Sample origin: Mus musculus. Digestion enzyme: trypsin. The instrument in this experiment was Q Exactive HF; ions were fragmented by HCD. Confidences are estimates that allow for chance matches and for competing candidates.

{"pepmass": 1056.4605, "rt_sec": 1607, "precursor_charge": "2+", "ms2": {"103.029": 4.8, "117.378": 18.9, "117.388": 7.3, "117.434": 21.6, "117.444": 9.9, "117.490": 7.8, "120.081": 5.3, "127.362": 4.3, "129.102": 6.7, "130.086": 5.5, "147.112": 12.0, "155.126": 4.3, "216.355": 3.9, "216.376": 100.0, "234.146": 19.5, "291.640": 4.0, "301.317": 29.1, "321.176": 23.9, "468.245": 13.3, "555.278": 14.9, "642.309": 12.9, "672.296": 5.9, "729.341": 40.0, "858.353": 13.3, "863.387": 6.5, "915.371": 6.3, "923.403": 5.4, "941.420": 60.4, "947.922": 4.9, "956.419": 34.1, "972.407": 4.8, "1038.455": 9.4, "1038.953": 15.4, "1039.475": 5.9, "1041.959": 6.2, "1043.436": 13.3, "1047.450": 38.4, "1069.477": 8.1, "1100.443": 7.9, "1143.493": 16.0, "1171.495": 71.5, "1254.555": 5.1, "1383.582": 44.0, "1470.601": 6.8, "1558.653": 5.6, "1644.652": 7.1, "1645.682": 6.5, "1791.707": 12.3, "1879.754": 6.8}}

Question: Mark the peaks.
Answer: y(1) at 147.112, y(2) at 234.146, y(3) at 321.176, y(4) at 468.245, y(5) at 555.278, y(6) at 642.309, y(7) at 729.341, y(9) at 941.420, y(11) at 1069.477, y(14) at 1254.555, y(18)^2 at 863.387, y(20)^2 at 956.419, b(6) at 672.296, b(8) at 858.353, b(9) at 915.371, b(10) at 972.407, b(11) at 1043.436, b(12) at 1100.443, b(13) at 1171.495, b(15) at 1383.582, b(16) at 1470.601, b(18) at 1644.652, y(1)-18 at 129.102, y(1)-17 at 130.086, y(9)-18 at 923.403, a(13) at 1143.493, p-18^2 at 1047.450, imm. F at 120.081

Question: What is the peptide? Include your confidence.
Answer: AEGEREGEGGAGAPDSSSFSSK
Certainty: 99%

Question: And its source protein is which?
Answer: Microtubule-associated protein 1A (Map1a, Q9QYR6), residues 1883 to 1904.

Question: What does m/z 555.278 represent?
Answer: Ion y(5) is the peak at m/z 555.278: the last 5 residues (SFSSK), charge 1+.